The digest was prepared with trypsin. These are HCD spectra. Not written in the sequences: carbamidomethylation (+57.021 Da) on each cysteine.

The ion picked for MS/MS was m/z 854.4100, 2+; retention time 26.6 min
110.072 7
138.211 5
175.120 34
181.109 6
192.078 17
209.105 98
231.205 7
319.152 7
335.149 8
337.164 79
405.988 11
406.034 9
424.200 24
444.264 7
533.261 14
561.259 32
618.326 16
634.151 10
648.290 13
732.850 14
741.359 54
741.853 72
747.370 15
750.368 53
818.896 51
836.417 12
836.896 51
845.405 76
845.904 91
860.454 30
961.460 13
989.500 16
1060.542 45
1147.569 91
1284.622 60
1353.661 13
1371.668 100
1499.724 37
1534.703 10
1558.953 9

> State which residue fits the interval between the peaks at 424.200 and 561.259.
Subtraction gives 137.059, which matches the residue mass of histidine (H) (137.059).

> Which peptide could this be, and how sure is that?
AHQSHSAEIESQIDR
Confidence in the match: almost certain

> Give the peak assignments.
  175.120 y1
  618.326 y5
  747.370 y6
  860.454 y7
  989.500 y8
  1060.542 y9
  1147.569 y10
  1284.622 y11
  1371.668 y12
  1499.724 y13
  750.368 y13^2
  818.896 y14^2
  209.105 b2
  337.164 b3
  424.200 b4
  561.259 b5
  648.290 b6
  961.460 b9
  1353.661 y12-H2O
  741.359 y13-H2O^2
  741.853 y13-NH3^2
  319.152 b3-H2O
  181.109 a2
  533.261 a5
  845.405 precursor-H2O^2
  845.904 precursor-NH3^2
  110.072 imm. H

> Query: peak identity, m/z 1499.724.
That's y13 at m/z 1499.724, in other words the last 13 residues (QSHSAEIESQIDR), charge 1+.